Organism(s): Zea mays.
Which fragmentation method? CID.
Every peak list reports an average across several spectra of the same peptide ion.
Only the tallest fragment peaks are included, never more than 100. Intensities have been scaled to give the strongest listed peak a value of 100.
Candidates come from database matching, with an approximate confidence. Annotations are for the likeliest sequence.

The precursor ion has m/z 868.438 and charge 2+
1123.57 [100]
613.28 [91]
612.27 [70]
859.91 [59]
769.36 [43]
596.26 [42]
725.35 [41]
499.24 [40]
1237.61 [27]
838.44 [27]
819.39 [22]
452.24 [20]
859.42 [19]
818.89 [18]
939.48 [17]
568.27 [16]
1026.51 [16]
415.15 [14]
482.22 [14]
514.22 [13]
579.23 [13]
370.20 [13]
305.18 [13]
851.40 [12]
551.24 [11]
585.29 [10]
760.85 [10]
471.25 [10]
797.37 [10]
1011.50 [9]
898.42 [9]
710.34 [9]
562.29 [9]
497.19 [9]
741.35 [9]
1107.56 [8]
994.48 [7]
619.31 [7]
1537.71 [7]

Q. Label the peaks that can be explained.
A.
305.18: y3
370.20: b4
415.15: int. GNEN
452.24: y4
471.25: a5
482.22: b5-NH3
499.24: b5
562.29: y10(2+)
585.29: a6
596.26: b6-NH3
612.27: y5
613.28: b6
619.31: y11(2+)
710.34: b7
725.35: y6
760.85: y14-NH3(2+)
769.36: y14(2+)
797.37: b8
818.89: y15(2+)
819.39: y15(2+)+i
838.44: y7
859.42: parent-H2O(2+)
859.91: parent-NH3(2+)
898.42: b9
939.48: y8
1011.50: b10
1026.51: y9
1107.56: b11-NH3
1123.57: y10
1237.61: y11
1537.71: y14

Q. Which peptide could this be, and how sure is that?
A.
* VVGNENPSTLIC[Carbamidomethyl]FASK: 99%

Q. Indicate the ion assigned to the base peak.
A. The peak at m/z 1123.57 is y10: the last 10 residues (PSTLICFASK), charge 1+.